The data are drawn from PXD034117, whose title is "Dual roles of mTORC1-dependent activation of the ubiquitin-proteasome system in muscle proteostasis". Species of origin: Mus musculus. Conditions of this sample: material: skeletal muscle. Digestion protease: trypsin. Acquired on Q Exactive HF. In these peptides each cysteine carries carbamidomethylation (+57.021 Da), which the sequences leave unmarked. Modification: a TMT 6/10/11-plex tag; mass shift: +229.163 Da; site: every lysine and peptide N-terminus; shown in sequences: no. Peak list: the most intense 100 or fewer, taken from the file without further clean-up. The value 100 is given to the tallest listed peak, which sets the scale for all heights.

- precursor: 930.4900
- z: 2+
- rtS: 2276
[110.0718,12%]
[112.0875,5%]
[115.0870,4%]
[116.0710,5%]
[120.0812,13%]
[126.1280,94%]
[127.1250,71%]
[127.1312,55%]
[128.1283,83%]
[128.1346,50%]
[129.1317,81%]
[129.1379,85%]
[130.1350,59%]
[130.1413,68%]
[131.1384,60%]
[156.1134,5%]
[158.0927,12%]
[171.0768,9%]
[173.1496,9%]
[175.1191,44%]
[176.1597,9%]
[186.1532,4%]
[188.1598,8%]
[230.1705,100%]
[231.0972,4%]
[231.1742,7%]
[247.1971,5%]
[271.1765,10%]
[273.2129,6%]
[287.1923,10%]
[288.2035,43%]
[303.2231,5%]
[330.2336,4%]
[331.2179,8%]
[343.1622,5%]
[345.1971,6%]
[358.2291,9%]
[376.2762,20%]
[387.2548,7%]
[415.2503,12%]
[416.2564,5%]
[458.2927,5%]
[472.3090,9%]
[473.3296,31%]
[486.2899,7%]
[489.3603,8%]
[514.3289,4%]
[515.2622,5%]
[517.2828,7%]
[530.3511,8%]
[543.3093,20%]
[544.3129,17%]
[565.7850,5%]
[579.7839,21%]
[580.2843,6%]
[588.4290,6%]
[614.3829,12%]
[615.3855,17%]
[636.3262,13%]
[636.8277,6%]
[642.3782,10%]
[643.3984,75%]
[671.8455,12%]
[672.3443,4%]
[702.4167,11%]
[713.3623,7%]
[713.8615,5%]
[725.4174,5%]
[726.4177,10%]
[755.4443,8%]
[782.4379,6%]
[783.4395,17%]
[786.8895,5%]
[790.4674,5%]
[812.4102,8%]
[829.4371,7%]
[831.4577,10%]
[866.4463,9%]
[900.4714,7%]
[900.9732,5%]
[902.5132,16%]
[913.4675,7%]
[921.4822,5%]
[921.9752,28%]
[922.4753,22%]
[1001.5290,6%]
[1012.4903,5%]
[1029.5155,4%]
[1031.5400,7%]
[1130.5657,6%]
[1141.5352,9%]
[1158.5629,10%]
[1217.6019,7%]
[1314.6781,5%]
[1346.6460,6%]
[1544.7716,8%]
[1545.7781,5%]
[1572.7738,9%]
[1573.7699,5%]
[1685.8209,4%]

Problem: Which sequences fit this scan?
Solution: QREGEAEELATELR
Confidence: near certain, 99%
Close rivals: none close

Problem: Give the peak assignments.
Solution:
| m/z | ion |
|---|---|
| 230.1705 | whole tag |
| 126.1280 | reporter ion |
| 129.1379 | reporter ion |
| 128.1283 | reporter ion |
| 129.1317 | reporter ion |
| 127.1250 | reporter ion |
| 130.1413 | reporter ion |
| 131.1384 | reporter ion |
| 130.1350 | reporter ion |
| 127.1312 | reporter ion |
| 128.1346 | reporter ion |
| 175.1191 | y1 |
| 288.2035 | y2 |
| 921.9752 | prec-17(2+) |
| 922.4753 | prec-17(2+) iso1 |
| 579.7839 | b8(2+) |
| 636.3262 | b9(2+) |
| 671.8455 | b10(2+) |
| 158.0927 | y1-17 |
| 702.4167 | y6 |
| 1158.5629 | b8 |
| 271.1765 | y2-17 |
| 831.4577 | y7 |
| 1141.5352 | b8-17 |
| 358.2291 | b1 |
| 1572.7738 | b12 |
| 812.4102 | b5-17 |
| 1544.7716 | a12 |
| 1217.6019 | y11 |
| 900.4714 | b6 |
| 713.3623 | b11-18(2+) |
| 829.4371 | b5 |
| 231.1742 | whole tag iso1 |
| 1031.5400 | y9 |
| 580.2843 | b8(2+) iso1 |
| 1346.6460 | y12 |
| 1001.5290 | a7 |
| 1130.5657 | a8 |
| 636.8277 | b9(2+) iso1 |
| 1012.4903 | b7-17 |
| 786.8895 | b12(2+) |
| 921.4822 | prec-18(2+) |
| 112.0875 | immonium R-17 |
| 1573.7699 | b12 iso1 |
| 515.2622 | b7(2+) |
| 713.8615 | b11-18(2+) iso1 |
| 1545.7781 | a12 iso1 |
| 1029.5155 | b7 |
| 514.3289 | b2 |
| 672.3443 | b10(2+) iso1 |
| 330.2336 | a1 |